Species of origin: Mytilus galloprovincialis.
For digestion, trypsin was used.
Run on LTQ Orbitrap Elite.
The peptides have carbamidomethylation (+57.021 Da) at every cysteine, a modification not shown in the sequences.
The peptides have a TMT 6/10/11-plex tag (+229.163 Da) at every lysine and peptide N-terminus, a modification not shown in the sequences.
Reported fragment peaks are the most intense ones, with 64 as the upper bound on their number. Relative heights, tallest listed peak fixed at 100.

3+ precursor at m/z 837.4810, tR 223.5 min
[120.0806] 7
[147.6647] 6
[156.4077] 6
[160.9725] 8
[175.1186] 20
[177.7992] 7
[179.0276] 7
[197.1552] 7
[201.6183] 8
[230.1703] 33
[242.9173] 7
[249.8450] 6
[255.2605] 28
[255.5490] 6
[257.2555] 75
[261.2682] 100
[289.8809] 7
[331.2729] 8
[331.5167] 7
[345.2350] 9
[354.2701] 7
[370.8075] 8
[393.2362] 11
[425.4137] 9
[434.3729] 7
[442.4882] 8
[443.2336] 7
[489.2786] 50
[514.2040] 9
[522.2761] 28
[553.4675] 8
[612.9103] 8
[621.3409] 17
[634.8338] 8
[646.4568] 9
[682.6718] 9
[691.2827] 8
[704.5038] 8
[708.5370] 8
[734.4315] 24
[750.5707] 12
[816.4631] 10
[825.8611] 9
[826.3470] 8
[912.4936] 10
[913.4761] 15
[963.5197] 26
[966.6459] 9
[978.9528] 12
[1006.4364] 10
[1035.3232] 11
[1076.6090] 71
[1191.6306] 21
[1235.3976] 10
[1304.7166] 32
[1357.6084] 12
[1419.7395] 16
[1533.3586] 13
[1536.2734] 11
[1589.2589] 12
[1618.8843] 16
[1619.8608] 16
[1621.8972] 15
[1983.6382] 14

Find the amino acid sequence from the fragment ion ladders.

In neutral form, the 3+ precursor at m/z 837.4810 has a mass of 2509.421 Da.

Starting from water plus a proton (19.018), the y series reads from the C-terminus:
y1 175.1186: +156.1008 = R
y? 489.2786: +314.1600 = residues left unassigned
y? 816.4631: +327.1845 = residues left unassigned
y? 963.5197: +147.0566 = F
y? 1076.6090: +113.0893 = L/I
y? 1191.6306: +115.0216 = D
y? 1304.7166: +113.0860 = L/I
y? 1419.7395: +115.0229 = D
Gap between the last y ion and the whole peptide (MH+): 1090.69 = residues left unassigned

For the b series, read from the N-terminus and start from a proton (1.007):
b1 393.2362: +392.2289 = Y with the terminal +229.16
b2 522.2761: +129.0399 = E
b3 621.3409: +99.0648 = V
b4 734.4315: +113.0906 = L/I

The complement of y 1419.7395 lies 357.26 from b 734.4315: K(+229.16)

Sequence with mass gaps: YEVLKDLDLF<327.1845><314.1600>R. L = Leu or Ile.

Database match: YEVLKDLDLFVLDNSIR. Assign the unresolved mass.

The gap of 327.1845 is VLD, calculated 327.179.
The gap of 314.1600 is NSI, calculated 314.159.
The whole peptide comes to 2509.420 Da, against 2509.421 measured.

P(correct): 99%
Peak annotations: 120.0806 is Imm-F, 175.1186 is y1+, 230.1703 is whole tag, 393.2362 is b1+, 489.2786 is y4+, 522.2761 is b2+, 621.3409 is b3+, 734.4315 is b4+, 816.4631 is y7+, 963.5197 is y8+, 1076.6090 is y9+, 1191.6306 is y10+, 1304.7166 is y11+, 1419.7395 is y12+